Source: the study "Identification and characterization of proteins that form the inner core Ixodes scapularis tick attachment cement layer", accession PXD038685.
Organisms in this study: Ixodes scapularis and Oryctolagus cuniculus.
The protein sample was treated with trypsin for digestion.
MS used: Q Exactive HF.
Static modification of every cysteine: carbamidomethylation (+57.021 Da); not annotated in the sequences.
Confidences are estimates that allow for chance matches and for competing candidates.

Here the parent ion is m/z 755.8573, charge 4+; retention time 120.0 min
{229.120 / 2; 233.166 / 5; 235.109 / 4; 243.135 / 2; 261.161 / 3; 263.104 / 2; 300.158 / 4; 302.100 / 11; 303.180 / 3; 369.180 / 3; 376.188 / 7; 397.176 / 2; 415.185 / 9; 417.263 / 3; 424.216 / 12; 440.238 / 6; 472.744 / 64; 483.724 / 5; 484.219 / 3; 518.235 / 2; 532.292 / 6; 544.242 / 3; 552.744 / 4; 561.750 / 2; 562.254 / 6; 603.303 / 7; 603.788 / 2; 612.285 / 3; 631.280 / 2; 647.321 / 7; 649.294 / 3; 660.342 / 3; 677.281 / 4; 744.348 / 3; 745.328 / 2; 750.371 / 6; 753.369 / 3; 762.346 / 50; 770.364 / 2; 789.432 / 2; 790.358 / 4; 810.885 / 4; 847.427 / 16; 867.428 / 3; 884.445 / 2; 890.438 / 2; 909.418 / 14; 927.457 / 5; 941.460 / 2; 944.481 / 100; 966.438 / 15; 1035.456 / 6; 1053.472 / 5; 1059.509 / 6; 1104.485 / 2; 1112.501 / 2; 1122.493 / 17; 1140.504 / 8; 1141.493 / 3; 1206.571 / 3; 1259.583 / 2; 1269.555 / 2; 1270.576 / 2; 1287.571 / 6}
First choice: RLFDDDFGSSFLDGELFDPPFYHQR
Assignment confidence: 0.99
Mods: none | Error: +7.4 ppm | Share of listed intensity explained: 89% | Cleavages seen: 20 of 24
Fragment matches: int. LD = 229.120; int. LF-CO = 233.166; int. SF = 235.109; int. EL = 243.135; int. LF = 261.161; int. FD = 263.104; int. GEL = 300.158; int. DGE = 302.100; y2 = 303.180; int. LFD = 376.188; int. LDGE = 415.185; b3 = 417.263; y6++ = 424.216; y3 = 440.238; y7++ = 472.744; b8++ = 483.724; b9-H2O++ = 518.235; b4 = 532.292; b10-H2O++ = 561.750; y4 = 603.303; y9++ = 603.788; b5 = 647.321; y10++ = 660.342; b6-NH3 = 745.328; y5 = 750.371; y12++ = 753.369; b6 = 762.346; int. PPFYHQ = 770.364; y13++ = 810.885; y6 = 847.427; y14++ = 867.428; b7 = 909.418; y7-NH3 = 927.457; y7 = 944.481; b8 = 966.438; b9-H2O = 1035.456; b9 = 1053.472; y8 = 1059.509; b10-H2O = 1122.493; b10 = 1140.504; y9 = 1206.571; a11 = 1259.583; b11-H2O = 1269.555; b11 = 1287.571